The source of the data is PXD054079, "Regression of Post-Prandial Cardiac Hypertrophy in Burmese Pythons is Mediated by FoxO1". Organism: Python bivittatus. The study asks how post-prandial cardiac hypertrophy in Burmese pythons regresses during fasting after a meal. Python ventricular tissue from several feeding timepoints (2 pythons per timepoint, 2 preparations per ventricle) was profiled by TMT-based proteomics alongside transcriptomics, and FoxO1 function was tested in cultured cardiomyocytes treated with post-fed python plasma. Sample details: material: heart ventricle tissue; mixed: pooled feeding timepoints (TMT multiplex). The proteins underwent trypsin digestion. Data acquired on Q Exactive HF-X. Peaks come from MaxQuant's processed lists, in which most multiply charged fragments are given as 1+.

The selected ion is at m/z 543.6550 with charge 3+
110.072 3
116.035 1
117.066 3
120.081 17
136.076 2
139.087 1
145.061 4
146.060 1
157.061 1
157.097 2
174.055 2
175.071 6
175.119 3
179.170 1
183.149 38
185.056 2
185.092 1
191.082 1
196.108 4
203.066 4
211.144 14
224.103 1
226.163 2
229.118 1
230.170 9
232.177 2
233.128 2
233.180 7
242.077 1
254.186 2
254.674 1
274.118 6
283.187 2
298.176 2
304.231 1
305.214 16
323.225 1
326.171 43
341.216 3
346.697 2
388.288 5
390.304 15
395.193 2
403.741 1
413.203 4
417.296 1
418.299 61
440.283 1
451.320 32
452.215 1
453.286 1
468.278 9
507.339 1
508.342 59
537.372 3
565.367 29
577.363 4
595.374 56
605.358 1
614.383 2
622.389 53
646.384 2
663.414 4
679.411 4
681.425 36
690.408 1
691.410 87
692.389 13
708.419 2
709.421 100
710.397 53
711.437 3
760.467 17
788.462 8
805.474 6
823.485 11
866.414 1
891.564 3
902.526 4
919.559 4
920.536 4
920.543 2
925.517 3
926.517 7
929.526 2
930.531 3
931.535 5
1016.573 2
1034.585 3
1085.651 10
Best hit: [TMTpro]-LFGSPLDSGK[TMTpro] [0.99]
Mods: a TMTpro tag on the N-terminus and a TMTpro tag on K10
Chemical formula: C62[13C]14H123N13[15N]4O21
Monoisotopic mass: 1627.9431 Da
Matched intensity: 84%
Ions assigned: 709.421 -> b4; 691.410 -> b4-H2O; 418.299 -> b1; 508.342 -> y2; 595.374 -> y3; 622.389 -> b3; 710.397 -> y4; 326.171 -> int. PLD; 183.149 -> int. PL-CO; 681.425 -> a4; 451.320 -> y1; 565.367 -> b2; 120.081 -> imm F; 305.214 -> intact tag; 390.304 -> a1; 211.144 -> int. PL; 692.389 -> y4-H2O; 823.485 -> y5; 788.462 -> b5-H2O; 175.071 -> int. DS-CO; 805.474 -> y5-H2O; 203.066 -> int. DS; 413.203 -> int. SPLD; 902.526 -> y6-H2O; 919.559 -> b6; 577.363 -> y3-H2O; 920.536 -> y6; 145.061 -> int. GS; 891.564 -> a6; 537.372 -> a2; 1034.585 -> b7; 117.066 -> int. GS-CO; 1016.573 -> b7-H2O; 185.056 -> int. DS-H2O; 226.163 -> y1²⁺; 298.176 -> int. SPL; 346.697 -> y4-H2O²⁺; 157.097 -> int. SP-CO; 254.674 -> y2²⁺; 185.092 -> int. SP; 229.118 -> int. LD